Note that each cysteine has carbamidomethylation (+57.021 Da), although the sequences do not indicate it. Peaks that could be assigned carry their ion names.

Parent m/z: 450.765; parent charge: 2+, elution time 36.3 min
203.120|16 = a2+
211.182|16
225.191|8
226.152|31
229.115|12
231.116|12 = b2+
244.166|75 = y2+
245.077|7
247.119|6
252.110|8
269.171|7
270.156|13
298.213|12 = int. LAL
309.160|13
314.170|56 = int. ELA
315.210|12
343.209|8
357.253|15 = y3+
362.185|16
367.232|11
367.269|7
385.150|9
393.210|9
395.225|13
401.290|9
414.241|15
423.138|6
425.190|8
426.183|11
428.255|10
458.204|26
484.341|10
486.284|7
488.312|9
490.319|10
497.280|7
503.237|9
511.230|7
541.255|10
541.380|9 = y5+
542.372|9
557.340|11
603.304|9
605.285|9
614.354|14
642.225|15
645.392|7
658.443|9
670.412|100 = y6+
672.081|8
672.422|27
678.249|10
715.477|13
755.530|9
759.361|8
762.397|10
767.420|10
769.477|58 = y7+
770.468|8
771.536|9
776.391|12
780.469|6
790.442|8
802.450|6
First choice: MVELALPK
Est. probability: 0.99
Modified residues: none; Formula: C41H73N9O11S; Calculated monoisotopic mass: 899.5150 Da; Bonds covered: 5 of 7; Protein match: Succinate dehydrogenase iron-sulfur subunit (CCNA_03641, A0A0H3CC40); Location: 1-8; Species: Caulobacter vibrioides; Order not shown by the fragments: L4-A5, P7-K8

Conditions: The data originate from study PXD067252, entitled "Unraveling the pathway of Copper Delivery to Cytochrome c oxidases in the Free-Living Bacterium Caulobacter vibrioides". Sampled organism(s): Caulobacter vibrioides NA1000. Conditions of this sample: strain: NA1000; material: whole cells. The enzyme used for digestion was trypsin. The peptides were measured on timsTOF Pro.